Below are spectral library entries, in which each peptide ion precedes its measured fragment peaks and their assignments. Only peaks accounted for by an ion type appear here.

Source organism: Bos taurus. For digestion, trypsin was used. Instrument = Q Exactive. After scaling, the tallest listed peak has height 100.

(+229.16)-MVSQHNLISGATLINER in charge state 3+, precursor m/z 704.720
101.071 [8] Q immonium
102.055 [4] E immonium
110.071 [100] H immonium
158.092 [2] y(1)-NH3+
175.119 [15] y(1)+
183.112 [2] internal IS-H2O
200.139 [5] internal NL-CO
201.123 [2] internal IS
216.098 [2] internal SQ
228.135 [4] internal NL
230.171 [15] tag ion
252.110 [8] internal HN
317.146 [2] internal SGAT
361.211 [6] b(1)+
397.712 [2] b(5)-H2O++
401.178 [4] y(3)-NH3+
406.718 [33] b(5)++
418.206 [3] y(3)+
428.250 [7] internal NLIS
454.734 [2] b(6)-H2O++
455.227 [6] b(6)-NH3++
460.279 [7] b(2)+
463.740 [82] b(6)++
511.770 [3] b(7)-NH3++
520.282 [25] b(7)++
529.302 [3] b(3)-H2O+
531.288 [3] y(4)+
547.311 [10] b(3)+
576.823 [3] b(8)++
611.336 [2] b(9)-H2O++
611.823 [19] b(9)-NH3++
644.372 [3] y(5)+
657.358 [6] b(4)-H2O+
675.370 [40] b(4)+
745.420 [5] y(6)+
812.423 [6] b(5)+
816.461 [3] y(7)+
873.479 [12] y(8)+
942.505 [2] y(9)-H2O+
960.511 [38] y(9)+
1073.597 [18] y(10)+
1186.678 [7] y(11)+
1300.724 [4] y(12)+
Match probability: 99%

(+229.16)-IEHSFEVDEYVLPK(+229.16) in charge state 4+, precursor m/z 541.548
102.055 [7] E immonium
110.071 [11] H immonium
120.080 [18] F immonium
136.075 [56] Y immonium
215.102 [2] internal VD
230.170 [26] tag ion
237.167 [35] y(2)++
245.076 [4] internal DE
277.118 [2] internal FE
305.181 [6] b(3)++
315.259 [2] a(1)+
339.692 [6] b(4)-H2O++
343.254 [4] b(1)+
344.145 [2] internal EVD
348.697 [14] b(4)++
376.275 [39] y(1)+
408.140 [3] internal DEY
413.226 [6] b(5)-H2O++
422.230 [8] b(5)++
472.299 [4] b(2)+
473.328 [100] y(2)+
477.748 [3] b(6)-H2O++
486.752 [46] b(6)++
536.287 [13] b(7)++
586.409 [6] y(3)+
593.800 [52] b(8)++
609.354 [9] b(3)+
649.318 [4] b(9)-H2O++
658.320 [40] b(9)++
678.373 [2] b(4)-H2O+
739.848 [5] b(10)++
843.448 [3] b(5)+
972.494 [6] b(6)+
1071.560 [2] b(7)+
1186.588 [3] b(8)+
1315.623 [3] b(9)+
1316.627 [3] b(9)+ isotope
Match probability: 99%

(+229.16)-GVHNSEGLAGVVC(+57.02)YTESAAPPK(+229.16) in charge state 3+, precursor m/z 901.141
110.071 [4] H immonium
133.043 [7] C(cam) immonium
136.076 [14] Y immonium
141.102 [2] internal AP-CO
169.097 [2] internal AP
230.170 [21] tag ion
231.097 [2] internal TE
237.167 [4] y(2)++
260.106 [5] internal VC(+57.02)
265.118 [4] internal YT
285.694 [12] y(3)++
296.107 [7] internal C(+57.02)Y-CO
300.119 [2] internal TES-H2O
318.127 [2] internal TES
319.183 [3] b(4)++
324.100 [5] internal C(+57.02)Y
362.701 [3] b(5)++
376.275 [55] y(1)+
386.261 [4] b(2)+
407.138 [7] internal C(+57.02)YT-H2O
425.147 [4] internal C(+57.02)YT
427.220 [6] b(6)++
446.725 [3] b(7)-H2O++
447.224 [4] b(7)-NH3++
455.733 [27] b(7)++
473.328 [32] y(2)+
503.269 [2] b(8)-H2O++
512.275 [17] b(8)++
523.318 [8] b(3)+
538.785 [2] b(9)-H2O++
539.277 [2] b(9)-NH3++
547.793 [20] b(9)++
552.371 [4] y(3)-H2O+
567.298 [2] b(10)-H2O++
567.791 [2] b(10)-NH3++
570.381 [100] y(3)+
576.304 [52] b(10)++
625.838 [25] b(11)++
637.365 [4] b(4)+
641.417 [27] y(4)+
675.374 [10] b(12)++
712.454 [7] y(5)+
724.401 [4] b(5)+
755.390 [6] b(13)++
799.489 [9] y(6)+
853.432 [6] b(6)+
878.439 [5] b(15)-H2O++
887.445 [2] b(15)++
910.458 [6] b(7)+
928.533 [4] y(7)+
942.952 [2] b(16)-H2O++
943.456 [3] b(16)-NH3++
986.463 [3] b(17)-H2O++
1022.494 [3] b(18)-NH3++
1023.543 [10] b(8)+
1029.571 [3] y(8)+
1094.583 [10] b(9)+
1151.598 [11] b(10)+
1192.648 [2] y(9)+
1250.670 [15] b(11)+
1349.739 [14] b(12)+
1352.663 [3] y(10)+
Match probability: 99%

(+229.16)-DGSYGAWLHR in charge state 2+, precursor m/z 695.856
110.071 [84] H immonium
112.087 [9] R-NH3 immonium
136.075 [10] Y immonium
157.108 [5] y(1)-H2O+
158.092 [13] y(1)-NH3+
159.091 [28] W immonium
175.119 [98] y(1)+
230.170 [100] tag ion
251.150 [8] internal LH
295.151 [22] y(2)-NH3+
312.177 [12] y(2)+
317.202 [66] a(1)+
345.196 [39] b(1)+
402.220 [4] b(2)+
408.234 [5] y(3)-NH3+
425.262 [4] y(3)+
461.256 [4] a(3)+
489.249 [10] b(3)+
608.801 [4] b(9)++
611.339 [3] y(4)+
624.321 [5] a(4)+
652.313 [7] b(4)+
686.844 [9] p-H2O++
687.342 [20] p-NH3++
709.334 [16] b(5)+
739.398 [7] y(6)+
752.376 [13] a(6)+
780.371 [41] b(6)+
902.461 [4] y(7)+
938.456 [13] a(7)+
966.451 [26] b(7)+
989.494 [3] y(8)+
1046.515 [25] y(9)+
1079.533 [21] b(8)+
Match probability: 99%